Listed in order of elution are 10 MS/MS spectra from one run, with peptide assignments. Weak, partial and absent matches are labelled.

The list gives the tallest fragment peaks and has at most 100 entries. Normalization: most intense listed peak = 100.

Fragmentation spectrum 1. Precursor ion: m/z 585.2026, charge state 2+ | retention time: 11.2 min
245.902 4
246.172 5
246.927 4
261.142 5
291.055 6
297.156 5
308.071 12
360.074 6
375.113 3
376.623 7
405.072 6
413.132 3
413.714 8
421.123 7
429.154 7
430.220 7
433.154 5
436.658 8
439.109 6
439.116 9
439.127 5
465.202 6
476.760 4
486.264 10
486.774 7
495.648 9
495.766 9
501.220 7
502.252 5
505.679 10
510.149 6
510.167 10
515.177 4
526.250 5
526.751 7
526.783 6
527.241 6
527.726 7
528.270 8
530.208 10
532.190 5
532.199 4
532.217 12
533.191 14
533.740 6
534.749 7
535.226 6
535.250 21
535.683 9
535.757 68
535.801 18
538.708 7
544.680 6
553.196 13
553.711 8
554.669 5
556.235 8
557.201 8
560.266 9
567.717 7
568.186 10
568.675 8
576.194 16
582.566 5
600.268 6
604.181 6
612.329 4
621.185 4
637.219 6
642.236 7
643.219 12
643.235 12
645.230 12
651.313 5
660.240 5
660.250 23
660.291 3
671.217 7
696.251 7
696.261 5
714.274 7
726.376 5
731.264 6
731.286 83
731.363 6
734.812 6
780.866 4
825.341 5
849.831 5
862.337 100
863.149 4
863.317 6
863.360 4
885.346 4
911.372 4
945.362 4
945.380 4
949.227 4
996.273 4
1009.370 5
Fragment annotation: 862.34 = y6, 731.29 = y5, 660.25 = y4, 576.19 = prec-H2O^2+, 553.20 = prec-CH4SO^2+, 643.22 = y4-NH3, 308.07 = b2, 439.12 = b3, 714.27 = y5-NH3, 642.24 = y4-H2O, 510.15 = b4, 532.19 = y3, 1009.37 = y7, 945.36 = y7-CH4SO, 621.19 = b5-NH3, 375.11 = b3-CH4SO
Interpretation: C(+57.02)M(+15.99)MAQY(+79.97)NR
Confidence: 0.98
Other candidates: none in contention
Chemical formula: C42H69N14O17PS3; Species: Homo sapiens; Measured neutral mass: 1168.391 Da

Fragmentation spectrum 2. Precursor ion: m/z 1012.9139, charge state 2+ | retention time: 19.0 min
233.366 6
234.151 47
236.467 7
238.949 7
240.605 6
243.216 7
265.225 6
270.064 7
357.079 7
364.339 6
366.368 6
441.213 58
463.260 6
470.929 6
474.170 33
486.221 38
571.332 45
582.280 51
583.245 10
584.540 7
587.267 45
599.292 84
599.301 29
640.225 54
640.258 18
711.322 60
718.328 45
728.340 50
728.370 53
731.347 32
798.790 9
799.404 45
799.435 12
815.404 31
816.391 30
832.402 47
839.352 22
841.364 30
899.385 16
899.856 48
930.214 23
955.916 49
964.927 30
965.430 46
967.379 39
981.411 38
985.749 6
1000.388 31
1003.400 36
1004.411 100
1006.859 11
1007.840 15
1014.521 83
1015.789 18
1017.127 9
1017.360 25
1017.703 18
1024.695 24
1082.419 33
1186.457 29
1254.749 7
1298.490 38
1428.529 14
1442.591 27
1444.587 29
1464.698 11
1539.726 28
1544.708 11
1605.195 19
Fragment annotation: 1004.41 = prec-NH3^2+, 711.32 = b6-NH3, 640.23 = y10-H2O^2+, 582.28 = b5-NH3, 728.34 = b6, 486.22 = b4, 599.30 = b5, 1186.46 = b9, 1442.59 = b11, 839.35 = y7, 583.25 = y5
Interpretation: INEELESQY(+79.97)QQSM(+15.99)DSK
Confidence: 0.85
Other candidates: something unlisted (0.15)
Chemical formula: C79H126N21O37PS; Species: Homo sapiens; Measured neutral mass: 2023.813 Da

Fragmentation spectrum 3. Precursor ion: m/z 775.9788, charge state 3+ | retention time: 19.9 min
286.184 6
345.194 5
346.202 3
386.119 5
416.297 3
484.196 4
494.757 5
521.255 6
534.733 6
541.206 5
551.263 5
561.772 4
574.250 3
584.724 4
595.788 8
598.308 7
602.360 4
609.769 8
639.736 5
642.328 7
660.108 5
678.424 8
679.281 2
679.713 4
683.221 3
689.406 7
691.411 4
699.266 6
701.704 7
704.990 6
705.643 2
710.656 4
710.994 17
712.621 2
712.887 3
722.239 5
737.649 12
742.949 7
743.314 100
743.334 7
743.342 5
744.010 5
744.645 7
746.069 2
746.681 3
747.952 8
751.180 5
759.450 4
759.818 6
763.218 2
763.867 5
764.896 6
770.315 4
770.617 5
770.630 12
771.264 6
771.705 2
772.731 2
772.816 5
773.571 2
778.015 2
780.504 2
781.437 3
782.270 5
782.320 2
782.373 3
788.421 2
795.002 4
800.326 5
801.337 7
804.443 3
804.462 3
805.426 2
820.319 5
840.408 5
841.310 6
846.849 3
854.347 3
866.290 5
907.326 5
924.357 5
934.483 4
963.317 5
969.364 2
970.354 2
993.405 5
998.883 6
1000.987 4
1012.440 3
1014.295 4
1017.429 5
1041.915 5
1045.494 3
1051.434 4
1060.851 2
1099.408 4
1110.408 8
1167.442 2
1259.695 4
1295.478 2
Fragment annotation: 743.31 = prec-H3PO4^3+, 595.79 = y11^2+, 689.41 = y6, 286.18 = y2-NH3, 345.19 = y6^2+, 551.26 = y10-H2O^2+, 1041.92 = y18^2+, 770.32 = prec-NH3^3+, 602.36 = y5, 1099.41 = y19^2+, 416.30 = y3, 1045.49 = y9-NH3, 574.25 = b5, 1295.48 = b12-H3PO4, 679.28 = y12^2+, 969.36 = b8
Interpretation: KDSNELS(+79.97)DS(+79.97)AGEEDSADLKR
Confidence: 0.60
Other candidates: KDSNELS(+79.97)DSAGEEDS(+79.97)ADLKR (0.15); KDS(+79.97)NELSDS(+79.97)AGEEDSADLKR (0.10); something unlisted (0.15)
Species: Homo sapiens; Measured neutral mass: 2324.915 Da

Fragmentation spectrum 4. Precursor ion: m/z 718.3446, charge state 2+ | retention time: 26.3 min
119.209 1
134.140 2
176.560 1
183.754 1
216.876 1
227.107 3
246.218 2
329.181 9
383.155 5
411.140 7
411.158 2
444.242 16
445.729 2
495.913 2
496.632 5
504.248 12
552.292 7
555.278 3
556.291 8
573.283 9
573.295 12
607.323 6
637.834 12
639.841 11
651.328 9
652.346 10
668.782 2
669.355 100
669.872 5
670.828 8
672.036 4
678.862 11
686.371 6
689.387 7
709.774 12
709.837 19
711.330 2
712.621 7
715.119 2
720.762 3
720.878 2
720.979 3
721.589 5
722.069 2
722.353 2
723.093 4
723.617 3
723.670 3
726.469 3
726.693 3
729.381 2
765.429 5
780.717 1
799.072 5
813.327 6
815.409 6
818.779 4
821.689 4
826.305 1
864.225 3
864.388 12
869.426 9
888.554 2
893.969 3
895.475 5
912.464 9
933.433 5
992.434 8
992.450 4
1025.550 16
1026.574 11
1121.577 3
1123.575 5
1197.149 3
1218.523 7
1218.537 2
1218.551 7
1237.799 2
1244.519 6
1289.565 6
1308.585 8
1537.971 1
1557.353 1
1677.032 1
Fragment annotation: 669.36 = prec-H3PO4^2+, 709.84 = prec-NH3^2+, 444.24 = y4, 1025.55 = y9, 652.35 = b6-H3PO4, 573.28 = y5, 329.18 = y3-H2O, 411.14 = b3, 1289.57 = b11, 815.41 = y7, 686.37 = y6, 765.43 = b7-H3PO4, 992.45 = b8, 555.28 = y5-H2O, 1218.54 = b10
Interpretation: SRS(+79.97)PLELEPEAK
Confidence: 0.50
Other candidates: S(+79.97)RSPLELEPEAK (0.50)
Species: Homo sapiens; Measured neutral mass: 1434.675 Da

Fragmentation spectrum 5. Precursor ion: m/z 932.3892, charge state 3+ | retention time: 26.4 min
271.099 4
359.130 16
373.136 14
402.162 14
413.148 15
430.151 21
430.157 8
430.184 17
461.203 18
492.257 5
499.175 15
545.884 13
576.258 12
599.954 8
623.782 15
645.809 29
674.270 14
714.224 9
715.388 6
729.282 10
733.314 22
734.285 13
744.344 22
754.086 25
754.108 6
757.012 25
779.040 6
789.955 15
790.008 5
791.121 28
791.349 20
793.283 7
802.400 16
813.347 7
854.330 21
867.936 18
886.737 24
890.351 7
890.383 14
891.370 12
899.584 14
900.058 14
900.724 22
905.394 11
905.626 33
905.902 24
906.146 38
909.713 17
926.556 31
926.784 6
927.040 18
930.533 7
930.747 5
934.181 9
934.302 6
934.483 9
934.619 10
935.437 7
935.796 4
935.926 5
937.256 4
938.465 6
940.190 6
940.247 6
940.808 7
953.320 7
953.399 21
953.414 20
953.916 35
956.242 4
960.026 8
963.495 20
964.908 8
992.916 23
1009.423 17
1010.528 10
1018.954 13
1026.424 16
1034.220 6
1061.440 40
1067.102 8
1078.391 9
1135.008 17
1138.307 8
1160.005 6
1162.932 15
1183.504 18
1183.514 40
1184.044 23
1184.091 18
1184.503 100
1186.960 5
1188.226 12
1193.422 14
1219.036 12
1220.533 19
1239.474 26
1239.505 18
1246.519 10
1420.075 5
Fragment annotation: 1061.44 = y19^2+, 953.40 = y17^2+, 1183.50 = y21^2+, 1009.42 = y18-NH3^2+, 1026.42 = b11-H2O, 674.27 = b7, 402.16 = a5, 1219.04 = y22^2+, 1246.52 = b13, 430.16 = b5, 890.35 = b9, 813.35 = y7
Interpretation: GEGDAPFSEPGTTSTQRPS(+79.97)S(+79.97)PETATK
Confidence: 0.20
Other candidates: GEGDAPFSEPGTTS(+79.97)TQRPSS(+79.97)PETATK (0.15); GEGDAPFSEPGTTST(+79.97)QRPSS(+79.97)PETATK (0.05); something unlisted (0.60)
Measured neutral mass: 2794.146 Da

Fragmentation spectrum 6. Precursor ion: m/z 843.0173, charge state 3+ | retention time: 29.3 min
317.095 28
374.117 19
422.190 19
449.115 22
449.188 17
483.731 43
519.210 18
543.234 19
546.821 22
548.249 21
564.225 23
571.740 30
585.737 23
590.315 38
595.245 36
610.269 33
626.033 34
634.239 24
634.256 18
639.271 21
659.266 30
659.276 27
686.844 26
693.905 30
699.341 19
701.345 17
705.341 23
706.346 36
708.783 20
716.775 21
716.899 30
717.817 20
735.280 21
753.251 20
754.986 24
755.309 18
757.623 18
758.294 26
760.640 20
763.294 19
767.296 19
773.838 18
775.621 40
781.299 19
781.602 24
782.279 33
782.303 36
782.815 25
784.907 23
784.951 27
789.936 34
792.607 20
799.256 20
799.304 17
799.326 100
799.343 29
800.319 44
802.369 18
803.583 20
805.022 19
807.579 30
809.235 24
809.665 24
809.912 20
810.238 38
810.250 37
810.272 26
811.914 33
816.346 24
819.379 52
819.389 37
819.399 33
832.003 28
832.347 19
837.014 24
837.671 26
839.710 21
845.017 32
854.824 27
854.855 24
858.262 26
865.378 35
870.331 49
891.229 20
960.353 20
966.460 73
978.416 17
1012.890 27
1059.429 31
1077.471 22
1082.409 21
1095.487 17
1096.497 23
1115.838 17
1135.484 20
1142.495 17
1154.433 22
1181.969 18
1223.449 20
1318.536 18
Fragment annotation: 799.33 = b7, 966.46 = y8, 800.32 = y20^3+, 483.73 = y8^2+, 590.32 = y5, 819.39 = y7, 782.30 = b7-NH3, 610.27 = b11-H3PO4^2+, 1059.43 = b9, 659.27 = b11^2+, 854.82 = b14^2+, 816.35 = y13^2+, 837.01 = prec-H2O^3+, 634.24 = internal PYEED, 705.34 = y6, 585.74 = b10-H2O^2+, 1096.50 = y9 M+1, 1077.47 = y9-H2O, 548.25 = y9^2+, 1082.41 = b18-NH3^2+, 716.78 = b12^2+, 960.35 = b16-H2O^2+, 374.12 = internal EED, 781.30 = b13^2+, 1181.97 = b20-H2O^2+, 519.21 = internal EPYE, 802.37 = y7-NH3, 1095.49 = y9, 701.35 = b7-H3PO4
Interpretation: KLSSS(+79.97)SEPYEEDEFNDDQSIK
Confidence: 0.25
Other candidates: KLSS(+79.97)SSEPYEEDEFNDDQSIK (0.20); KLS(+79.97)SSSEPYEEDEFNDDQSIK (0.20); KLSSSS(+79.97)EPYEEDEFNDDQSIK (0.20); something unlisted (0.15)
Species: Homo sapiens; Measured neutral mass: 2526.030 Da

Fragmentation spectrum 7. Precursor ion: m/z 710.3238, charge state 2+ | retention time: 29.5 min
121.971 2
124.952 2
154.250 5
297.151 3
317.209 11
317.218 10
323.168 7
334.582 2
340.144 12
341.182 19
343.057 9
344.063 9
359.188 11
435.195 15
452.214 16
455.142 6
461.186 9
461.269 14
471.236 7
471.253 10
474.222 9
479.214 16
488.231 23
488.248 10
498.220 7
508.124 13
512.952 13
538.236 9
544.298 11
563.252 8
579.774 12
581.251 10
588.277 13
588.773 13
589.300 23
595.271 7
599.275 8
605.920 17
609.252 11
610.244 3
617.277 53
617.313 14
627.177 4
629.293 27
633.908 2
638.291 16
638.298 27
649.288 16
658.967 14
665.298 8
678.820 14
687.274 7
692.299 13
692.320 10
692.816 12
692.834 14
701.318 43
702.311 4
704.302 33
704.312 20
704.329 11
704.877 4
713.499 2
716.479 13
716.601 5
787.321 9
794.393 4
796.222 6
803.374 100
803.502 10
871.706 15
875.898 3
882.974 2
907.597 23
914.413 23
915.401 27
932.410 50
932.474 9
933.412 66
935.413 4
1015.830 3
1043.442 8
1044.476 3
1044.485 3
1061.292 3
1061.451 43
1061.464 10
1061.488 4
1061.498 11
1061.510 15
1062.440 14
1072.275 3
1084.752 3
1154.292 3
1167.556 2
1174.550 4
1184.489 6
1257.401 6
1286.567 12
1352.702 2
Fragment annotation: 803.37 = y7, 617.28 = b6, 932.41 = y8, 701.32 = prec-H2O^2+, 1061.45 = y9, 704.30 = y6, 629.29 = y11-H2O^2+, 915.40 = y8-NH3, 638.30 = y11^2+, 488.23 = b5, 914.41 = y8-H2O, 341.18 = b4-H2O, 461.27 = y5, 359.19 = b4, 317.22 = y3, 1043.44 = y9-H2O, 599.28 = b6-H2O, 687.27 = y6-NH3, 1184.49 = b11-H2O, 1174.55 = y10
Interpretation: GSTLEEVY(+79.97)GSVAK
Confidence: 0.99
Other candidates: none in contention
Chemical formula: C58H95N14O25P; Species: Homo sapiens; Measured neutral mass: 1418.633 Da

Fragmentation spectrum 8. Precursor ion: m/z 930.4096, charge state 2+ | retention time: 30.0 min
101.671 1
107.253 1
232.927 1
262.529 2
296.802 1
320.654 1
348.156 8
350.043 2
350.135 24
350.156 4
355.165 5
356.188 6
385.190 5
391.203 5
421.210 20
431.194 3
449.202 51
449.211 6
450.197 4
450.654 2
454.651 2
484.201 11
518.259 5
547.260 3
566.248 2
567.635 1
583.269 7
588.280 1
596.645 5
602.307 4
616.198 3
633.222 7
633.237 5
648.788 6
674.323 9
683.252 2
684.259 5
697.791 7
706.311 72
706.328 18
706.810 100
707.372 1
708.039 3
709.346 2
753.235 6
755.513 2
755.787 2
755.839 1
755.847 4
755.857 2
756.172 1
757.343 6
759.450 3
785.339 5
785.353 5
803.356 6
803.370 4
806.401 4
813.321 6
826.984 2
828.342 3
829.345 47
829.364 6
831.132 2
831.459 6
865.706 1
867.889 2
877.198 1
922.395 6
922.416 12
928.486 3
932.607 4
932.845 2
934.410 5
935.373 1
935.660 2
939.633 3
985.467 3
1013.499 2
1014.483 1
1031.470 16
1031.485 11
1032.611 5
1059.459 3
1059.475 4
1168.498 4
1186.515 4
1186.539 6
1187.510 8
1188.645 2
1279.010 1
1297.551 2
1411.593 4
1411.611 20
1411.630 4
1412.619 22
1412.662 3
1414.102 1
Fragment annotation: 706.81 = y11^2+ M+1, 706.31 = y11^2+, 449.20 = b4, 829.35 = y6, 350.14 = b3, 1412.62 = y11 M+1, 1411.61 = y11, 421.21 = a4, 1031.47 = b9, 484.20 = internal PQEE, 674.32 = b6, 583.27 = internal PQEEV, 633.22 = y4, 697.79 = y11-NH3^2+, 648.79 = y10-H2O^2+, 803.36 = b7, 785.35 = b7-H2O, 1186.52 = y9, 1168.50 = y9-H2O, 755.85 = y12^2+, 431.19 = b4-H2O, 616.20 = y4-NH3, 1297.55 = y10-NH3
Interpretation: EGYVPQEEVPVY(+79.97)ENK
Confidence: 0.90
Other candidates: none in contention
Chemical formula: C80H119N18O31P; Species: Homo sapiens; Measured neutral mass: 1858.805 Da

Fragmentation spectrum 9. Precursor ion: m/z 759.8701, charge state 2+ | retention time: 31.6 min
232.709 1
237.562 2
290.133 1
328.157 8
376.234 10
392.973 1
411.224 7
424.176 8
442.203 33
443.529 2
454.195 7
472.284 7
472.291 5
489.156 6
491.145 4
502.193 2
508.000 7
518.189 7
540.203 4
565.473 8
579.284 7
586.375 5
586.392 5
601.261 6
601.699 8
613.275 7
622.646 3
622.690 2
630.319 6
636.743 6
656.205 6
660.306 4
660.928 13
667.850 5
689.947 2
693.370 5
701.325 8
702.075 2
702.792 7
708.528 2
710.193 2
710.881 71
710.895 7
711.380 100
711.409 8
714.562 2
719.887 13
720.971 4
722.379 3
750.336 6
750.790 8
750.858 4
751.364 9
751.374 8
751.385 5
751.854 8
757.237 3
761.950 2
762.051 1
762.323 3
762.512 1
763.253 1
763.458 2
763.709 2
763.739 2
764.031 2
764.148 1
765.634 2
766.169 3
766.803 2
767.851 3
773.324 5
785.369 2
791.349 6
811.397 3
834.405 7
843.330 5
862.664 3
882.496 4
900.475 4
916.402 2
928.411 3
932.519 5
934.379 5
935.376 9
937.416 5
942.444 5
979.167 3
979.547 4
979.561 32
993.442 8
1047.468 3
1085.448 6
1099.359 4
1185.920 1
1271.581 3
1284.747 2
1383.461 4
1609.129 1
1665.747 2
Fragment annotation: 711.38 = prec-H3PO4^2+ M+1, 710.88 = prec-H3PO4^2+, 442.20 = b4-H3PO4, 979.56 = y9, 751.36 = prec-NH3^2+, 411.22 = internal PAEL, 934.38 = b8, 472.29 = y4, 750.86 = prec-H2O^2+, 882.50 = y8, 1047.47 = b9
Interpretation: RSES(+79.97)PPAELPSLR
Confidence: 0.80
Other candidates: RS(+79.97)ESPPAELPSLR (0.10)
Species: Homo sapiens; Measured neutral mass: 1517.726 Da

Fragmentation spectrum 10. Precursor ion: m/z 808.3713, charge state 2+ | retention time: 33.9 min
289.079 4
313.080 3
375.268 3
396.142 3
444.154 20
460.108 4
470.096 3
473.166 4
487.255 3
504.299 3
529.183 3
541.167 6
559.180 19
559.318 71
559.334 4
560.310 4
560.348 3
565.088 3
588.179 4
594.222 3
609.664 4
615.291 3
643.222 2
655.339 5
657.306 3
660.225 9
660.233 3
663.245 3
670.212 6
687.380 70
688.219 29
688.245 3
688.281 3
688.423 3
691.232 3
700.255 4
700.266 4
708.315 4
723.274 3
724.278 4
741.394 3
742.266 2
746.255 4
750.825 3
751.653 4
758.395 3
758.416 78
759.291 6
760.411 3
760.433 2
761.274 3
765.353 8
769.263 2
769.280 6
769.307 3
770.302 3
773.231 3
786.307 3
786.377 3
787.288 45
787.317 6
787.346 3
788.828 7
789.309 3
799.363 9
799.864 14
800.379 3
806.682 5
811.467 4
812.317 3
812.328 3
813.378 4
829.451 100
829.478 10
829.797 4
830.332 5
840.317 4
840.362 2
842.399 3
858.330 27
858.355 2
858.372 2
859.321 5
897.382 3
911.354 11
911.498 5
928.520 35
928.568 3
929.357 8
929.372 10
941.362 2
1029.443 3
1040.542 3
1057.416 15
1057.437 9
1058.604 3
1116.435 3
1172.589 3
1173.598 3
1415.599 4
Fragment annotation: 829.45 = y8, 758.42 = y7, 559.32 = y5, 687.38 = y6, 787.29 = b6, 928.52 = y9, 688.22 = b5, 858.33 = b7, 444.15 = b3, 559.18 = b4, 1057.42 = b9, 799.86 = prec-NH3^2+, 911.35 = b8-H2O, 929.37 = b8, 660.23 = a5, 799.36 = prec-H2O^2+, 670.21 = b5-H2O, 769.28 = b6-H2O, 759.29 = a6, 541.17 = b4-H2O, 911.50 = y9-NH3, 830.33 = a7, 840.32 = b7-H2O, 708.32 = y12^2+, 1415.60 = y12, 1173.60 = y11 M+1, 1040.54 = y10-NH3, 741.39 = y7-NH3, 1172.59 = y11
Interpretation: SLY(+79.97)DEVAAQGEVVR
Confidence: 0.99
Other candidates: none in contention
Chemical formula: C66H107N18O27P; Species: Homo sapiens; Measured neutral mass: 1614.728 Da

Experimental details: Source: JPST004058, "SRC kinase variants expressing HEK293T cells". Sample: Homo sapiens. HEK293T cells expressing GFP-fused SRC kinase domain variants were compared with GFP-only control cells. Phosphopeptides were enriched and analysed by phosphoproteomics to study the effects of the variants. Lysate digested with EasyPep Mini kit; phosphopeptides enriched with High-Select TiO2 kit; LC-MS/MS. Recorded for this sample: strain: HEK293T; material: cell lysate; extract: TiO2 phosphopeptide enrichment. The protease here was trypsin.